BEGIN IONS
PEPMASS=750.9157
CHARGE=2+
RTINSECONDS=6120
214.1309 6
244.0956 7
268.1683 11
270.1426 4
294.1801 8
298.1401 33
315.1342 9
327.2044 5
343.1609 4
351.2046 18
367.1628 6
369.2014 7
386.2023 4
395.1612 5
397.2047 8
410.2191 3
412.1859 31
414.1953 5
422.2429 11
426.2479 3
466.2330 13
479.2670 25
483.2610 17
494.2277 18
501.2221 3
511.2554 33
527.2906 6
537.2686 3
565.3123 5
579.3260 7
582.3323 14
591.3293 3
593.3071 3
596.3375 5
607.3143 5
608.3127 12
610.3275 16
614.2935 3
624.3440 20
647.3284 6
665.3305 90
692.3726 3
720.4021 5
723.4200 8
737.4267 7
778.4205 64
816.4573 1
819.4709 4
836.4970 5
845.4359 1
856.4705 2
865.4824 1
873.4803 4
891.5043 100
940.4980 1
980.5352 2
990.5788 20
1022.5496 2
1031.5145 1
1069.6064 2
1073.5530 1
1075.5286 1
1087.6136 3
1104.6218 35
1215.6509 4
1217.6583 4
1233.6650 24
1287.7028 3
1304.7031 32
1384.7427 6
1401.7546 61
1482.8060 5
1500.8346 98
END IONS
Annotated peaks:
y2 +FK: 294.1801
y3 +G: 351.2046
y4 +A: 422.2429
y5 +G: 479.2670
y6 +E: 608.3127
y7 +G: 665.3305
y8 +I: 778.4205
y9 +L: 891.5043
y10 +V: 990.5788
y11 +N: 1104.6218
y12 +E: 1233.6650
y13 +A: 1304.7031
y14 +P: 1401.7546
b3 +VPA: 268.1683
b5 +EN: 511.2554
b6 +V: 610.3275
b7 +L: 723.4200
b8 +I: 836.4970
b10 +GE: 1022.5496
y7-H2O: 647.3284
y9-H2O: 873.4803
y12-H2O: 1215.6509
y14-NH3: 1384.7427
y14-H2O++: 692.3726
b5-NH3: 494.2277
b6-NH3: 593.3071
b8-NH3: 819.4709
a5: 483.2610
a6: 582.3323
internal EN: 244.0956
internal AEN: 315.1342
internal NVL: 327.2044
internal PAEN: 412.1859
internal PAENVL: 624.3440
Sequence: VPAENVLIGEGAGFK
Certainty: very high
PTMs: none | Chemical formula: C68H109N17O21 | Calculated monoisotopic mass: 1499.7984 Da | Matched intensity: 72% | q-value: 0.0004 | Precursor neutral mass: 1499.817 Da | Residues the ladder does not order: F14-K15

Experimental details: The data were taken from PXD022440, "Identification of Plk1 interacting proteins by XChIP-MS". Taxon: Xenopus laevis. The study asks which chromatin-bound and nuclear proteins interact with Polo-like kinase 1 during unperturbed DNA replication in Xenopus egg extracts. Sperm nuclei replicated in extract for 15 or 60 minutes were cross-linked, their chromatin was sheared, and it was immunoprecipitated with anti-Plk1 or pre-immune control serum before shotgun proteomics. Sample conditions: material: chromatin immunoprecipitate from sperm nuclei replicated in egg extract; extract: formaldehyde cross-linked chromatin immunoprecipitation, in-gel tryptic digest. Digestion enzyme: trypsin. The instrument was TripleTOF 4600.